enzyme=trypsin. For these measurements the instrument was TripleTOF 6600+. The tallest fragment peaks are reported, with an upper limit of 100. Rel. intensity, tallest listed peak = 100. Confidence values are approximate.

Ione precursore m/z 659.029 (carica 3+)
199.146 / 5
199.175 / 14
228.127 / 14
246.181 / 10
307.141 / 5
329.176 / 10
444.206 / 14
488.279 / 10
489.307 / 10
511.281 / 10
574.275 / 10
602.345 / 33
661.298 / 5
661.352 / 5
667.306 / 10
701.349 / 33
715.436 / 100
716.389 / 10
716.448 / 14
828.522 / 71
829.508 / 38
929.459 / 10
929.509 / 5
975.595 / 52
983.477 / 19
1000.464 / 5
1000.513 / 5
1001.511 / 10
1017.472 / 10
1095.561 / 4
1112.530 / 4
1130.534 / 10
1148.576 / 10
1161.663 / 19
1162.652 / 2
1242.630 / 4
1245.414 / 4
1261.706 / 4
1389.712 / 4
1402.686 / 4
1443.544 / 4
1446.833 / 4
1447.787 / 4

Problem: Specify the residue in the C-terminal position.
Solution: Lysine, written K.

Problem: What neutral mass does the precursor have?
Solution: With 1.00728 as the proton mass, (m/z − 1.00728) × 3 = 1974.065 Da.

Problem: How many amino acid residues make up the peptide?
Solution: Its length is 18 residues.

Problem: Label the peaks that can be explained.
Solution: 715.44 -> y6; 828.52 -> y7; 975.60 -> y8; 602.35 -> y5; 701.35 -> b7; 983.48 -> b10-NH3; 1161.66 -> y10; 246.18 -> y2; 329.18 -> b3; 511.28 -> b5-H2O; 929.46 -> b9; 1130.53 -> b11-NH3; 1000.51 -> b10; 1242.63 -> b12-H2O

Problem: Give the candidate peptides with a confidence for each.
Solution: ITNLSGDIDAFIINELVK (99%)

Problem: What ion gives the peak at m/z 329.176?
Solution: It is b3 at m/z 329.176: the first 3 residues (ITN), charge 1+.

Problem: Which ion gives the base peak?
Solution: At m/z 715.436 the ion is y6, which denotes the last 6 residues (INELVK), charge 1+.

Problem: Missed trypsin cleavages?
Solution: None.

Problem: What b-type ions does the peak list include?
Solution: b3, b7, b9 and b10.